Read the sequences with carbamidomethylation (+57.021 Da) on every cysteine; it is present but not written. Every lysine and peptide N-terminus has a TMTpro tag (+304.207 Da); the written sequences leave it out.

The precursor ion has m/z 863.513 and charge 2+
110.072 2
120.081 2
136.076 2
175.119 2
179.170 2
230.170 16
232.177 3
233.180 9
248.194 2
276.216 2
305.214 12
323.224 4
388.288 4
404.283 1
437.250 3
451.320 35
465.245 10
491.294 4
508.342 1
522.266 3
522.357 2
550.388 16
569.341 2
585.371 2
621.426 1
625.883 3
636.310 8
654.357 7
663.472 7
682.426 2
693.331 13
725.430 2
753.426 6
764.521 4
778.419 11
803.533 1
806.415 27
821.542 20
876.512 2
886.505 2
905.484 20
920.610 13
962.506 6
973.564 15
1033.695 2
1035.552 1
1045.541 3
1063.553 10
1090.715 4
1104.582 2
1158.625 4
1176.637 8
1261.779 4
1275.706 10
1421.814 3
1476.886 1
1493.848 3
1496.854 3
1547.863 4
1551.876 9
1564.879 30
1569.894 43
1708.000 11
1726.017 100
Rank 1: CGNGIVGTIVK
Conf.: 0.99
Modifications: only the fixed ones | Monoisotopic mass: 1725.0104 Da | Cleavages seen: 10 of 10 | Taxon: Python bivittatus | Precursor neutral mass: 1725.011 Da
Fragment assignments: y1 at 451.32 | y2 at 550.39 | y3 at 663.47 | y4 at 764.52 | y5 at 821.54 | y6 at 920.61 | y7 at 1033.70 | y8 at 1090.72 | y10 at 1261.78 | b1 at 465.25 | b2 at 522.27 | b3 at 636.31 | b4 at 693.33 | b5 at 806.42 | b6 at 905.48 | b7 at 962.51 | b8 at 1063.55 | b9 at 1176.64 | b10 at 1275.71 | y5-H2O at 803.53 | y7-H2O++ at 508.34 | b8-H2O at 1045.54 | b9-H2O at 1158.63 | a1 at 437.25 | a5 at 778.42 | a8 at 1035.55 | precursor at 1726.02 | whole tag at 305.21

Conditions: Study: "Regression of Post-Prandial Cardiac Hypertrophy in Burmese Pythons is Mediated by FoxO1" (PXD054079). In terms of species, the sample is from Python bivittatus. Conditions of this sample: material: heart ventricle tissue; mixed: pooled feeding timepoints (TMT multiplex). The protein sample was treated with trypsin for digestion. Measured on Q Exactive HF-X. Charge deconvolution was applied to those fragments whose charge was readable.